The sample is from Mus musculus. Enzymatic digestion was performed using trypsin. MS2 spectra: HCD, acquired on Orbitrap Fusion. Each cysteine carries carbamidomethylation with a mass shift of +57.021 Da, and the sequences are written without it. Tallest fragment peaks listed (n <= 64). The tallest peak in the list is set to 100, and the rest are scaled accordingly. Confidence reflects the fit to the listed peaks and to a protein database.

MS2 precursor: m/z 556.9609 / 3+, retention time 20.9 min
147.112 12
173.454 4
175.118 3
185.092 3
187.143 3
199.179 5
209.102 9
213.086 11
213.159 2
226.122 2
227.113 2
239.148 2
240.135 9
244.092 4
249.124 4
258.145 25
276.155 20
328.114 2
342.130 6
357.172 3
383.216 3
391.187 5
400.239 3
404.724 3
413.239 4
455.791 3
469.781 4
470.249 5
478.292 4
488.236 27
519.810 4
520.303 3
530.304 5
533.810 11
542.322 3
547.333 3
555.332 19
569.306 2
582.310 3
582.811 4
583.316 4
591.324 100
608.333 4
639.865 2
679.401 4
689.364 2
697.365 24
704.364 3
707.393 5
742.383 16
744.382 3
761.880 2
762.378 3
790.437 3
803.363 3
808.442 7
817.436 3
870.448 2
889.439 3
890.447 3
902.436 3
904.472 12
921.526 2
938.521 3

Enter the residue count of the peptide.
Its length is 14 residues.

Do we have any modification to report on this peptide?
Modifications to report: none.

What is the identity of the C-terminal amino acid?
Lysine (K)

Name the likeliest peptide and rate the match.
SRRPQVTLQDPDEK (firm)

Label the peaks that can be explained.
y1 at 147.112, internal DP-CO at 185.092, internal DP at 213.086, b2-NH3 at 227.113, internal QD at 244.092, y2-H2O at 258.145, y2 at 276.155, internal DPD at 328.114, internal PDE at 342.130, b3-NH3 at 383.216, y3 at 391.187, b3 at 400.239, b7-NH3 2+ at 404.724, b7 2+ at 413.239, b8 2+ at 469.781, y4 at 488.236, b9 2+ at 533.810, b10-NH3 2+ at 582.811, b10-NH3 2+ isotope at 583.316, b10 2+ at 591.324, b5-NH3 at 608.333, b12 2+ at 697.365, y12-H2O 2+ at 704.364, b6-NH3 at 707.393, b13 2+ at 761.880, b13 2+ isotope at 762.378, b7-NH3 at 808.442, b8-NH3 at 921.526

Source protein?
NADH-cytochrome b5 reductase 1 (Cyb5r1, Q9DB73), residues 33 to 46.